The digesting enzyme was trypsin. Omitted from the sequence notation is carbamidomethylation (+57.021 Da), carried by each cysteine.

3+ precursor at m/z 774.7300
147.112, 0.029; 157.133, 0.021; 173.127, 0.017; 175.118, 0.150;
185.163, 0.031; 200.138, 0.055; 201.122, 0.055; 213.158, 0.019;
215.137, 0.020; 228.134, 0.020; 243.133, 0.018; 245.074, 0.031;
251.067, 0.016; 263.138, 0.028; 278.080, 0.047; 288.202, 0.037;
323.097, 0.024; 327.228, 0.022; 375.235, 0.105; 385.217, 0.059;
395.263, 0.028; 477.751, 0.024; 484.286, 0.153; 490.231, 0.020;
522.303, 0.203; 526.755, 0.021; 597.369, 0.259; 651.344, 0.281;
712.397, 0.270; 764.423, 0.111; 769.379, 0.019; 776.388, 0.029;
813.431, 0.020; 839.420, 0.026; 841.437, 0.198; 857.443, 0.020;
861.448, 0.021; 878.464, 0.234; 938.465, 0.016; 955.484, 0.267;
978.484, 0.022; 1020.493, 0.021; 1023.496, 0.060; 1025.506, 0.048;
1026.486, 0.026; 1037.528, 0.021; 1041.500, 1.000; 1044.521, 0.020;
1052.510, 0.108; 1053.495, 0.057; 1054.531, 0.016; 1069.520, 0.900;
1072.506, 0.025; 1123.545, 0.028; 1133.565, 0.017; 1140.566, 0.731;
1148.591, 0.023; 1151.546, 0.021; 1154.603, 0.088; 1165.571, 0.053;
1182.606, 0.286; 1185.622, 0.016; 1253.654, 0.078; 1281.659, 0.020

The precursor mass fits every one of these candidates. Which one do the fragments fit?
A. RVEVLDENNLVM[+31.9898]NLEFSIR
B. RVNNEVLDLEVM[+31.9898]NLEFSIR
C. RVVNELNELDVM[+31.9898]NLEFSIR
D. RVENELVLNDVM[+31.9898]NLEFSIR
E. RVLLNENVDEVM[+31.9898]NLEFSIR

RVEVLDENNLVM[+31.9898]NLEFSIR, labeled A.

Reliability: good
Annotation: int SI-CO (173.127), y1 (175.118), int VL-CO (185.163), int NL-CO (200.138), int SI (201.122), int VL (213.158), int LE-CO (215.137), int NL (228.134), int LE (243.133), int DE (245.074), int M[+31.9898]N (278.080), y2 (288.202), y3 (375.235), b3 (385.217), b4 (484.286), int NLVM[+31.9898] (490.231), y4 (522.303), b9-NH3²⁺ (526.755), b5 (597.369), y5 (651.344), b6 (712.397), y6 (764.423), b7 (841.437), y7-NH3 (861.448), y7 (878.464), b8-NH3 (938.465), b8 (955.484), y8-H2O (1023.496), y8 (1041.500), b9-NH3 (1052.510), b9 (1069.520), y9-NH3 (1123.545), y9 (1140.566), b10-NH3 (1165.571), b10 (1182.606), y10 (1253.654), b11 (1281.659)